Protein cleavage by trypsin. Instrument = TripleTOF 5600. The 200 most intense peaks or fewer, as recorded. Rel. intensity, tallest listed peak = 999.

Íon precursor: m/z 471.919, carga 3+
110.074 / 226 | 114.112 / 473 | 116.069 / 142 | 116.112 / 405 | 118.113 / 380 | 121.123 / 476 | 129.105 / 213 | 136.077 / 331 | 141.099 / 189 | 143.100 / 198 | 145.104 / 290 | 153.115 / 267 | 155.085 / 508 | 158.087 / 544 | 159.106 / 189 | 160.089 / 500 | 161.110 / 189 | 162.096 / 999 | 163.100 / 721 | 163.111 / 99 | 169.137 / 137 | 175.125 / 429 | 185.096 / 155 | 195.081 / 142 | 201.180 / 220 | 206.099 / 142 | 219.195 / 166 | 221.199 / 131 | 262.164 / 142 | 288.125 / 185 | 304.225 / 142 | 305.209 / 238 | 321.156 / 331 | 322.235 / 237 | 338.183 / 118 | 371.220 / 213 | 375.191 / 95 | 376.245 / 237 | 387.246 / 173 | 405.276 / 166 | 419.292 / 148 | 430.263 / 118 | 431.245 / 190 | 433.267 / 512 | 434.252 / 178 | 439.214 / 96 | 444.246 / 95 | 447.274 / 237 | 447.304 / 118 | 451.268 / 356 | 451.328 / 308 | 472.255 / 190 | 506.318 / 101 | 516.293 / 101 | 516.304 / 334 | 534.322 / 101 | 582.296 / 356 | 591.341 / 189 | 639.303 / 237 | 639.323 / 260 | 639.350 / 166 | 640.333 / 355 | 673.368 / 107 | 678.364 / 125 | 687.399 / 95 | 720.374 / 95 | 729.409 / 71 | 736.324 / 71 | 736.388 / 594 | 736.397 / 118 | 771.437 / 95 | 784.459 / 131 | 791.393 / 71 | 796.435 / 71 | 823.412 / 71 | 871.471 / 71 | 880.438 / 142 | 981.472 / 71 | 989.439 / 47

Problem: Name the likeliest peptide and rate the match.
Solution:
  (itraq8)-QTGSPGMIYR (99%)

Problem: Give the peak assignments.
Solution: 114.112 = reporter ion, 116.112 = reporter ion, 118.113 = reporter ion, 136.077 = immonium Y, 321.156 = y2-17, 338.183 = y2, 405.276 = a1, 433.267 = b1, 451.268 = y3, 506.318 = a2, 516.304 = b2-18, 534.322 = b2, 582.296 = y4, 591.341 = b3, 639.323 = y5, 678.364 = b4, 736.388 = y6, 823.412 = y7, 880.438 = y8, 981.472 = y9

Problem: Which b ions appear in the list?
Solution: b1, b2, b3 and b4.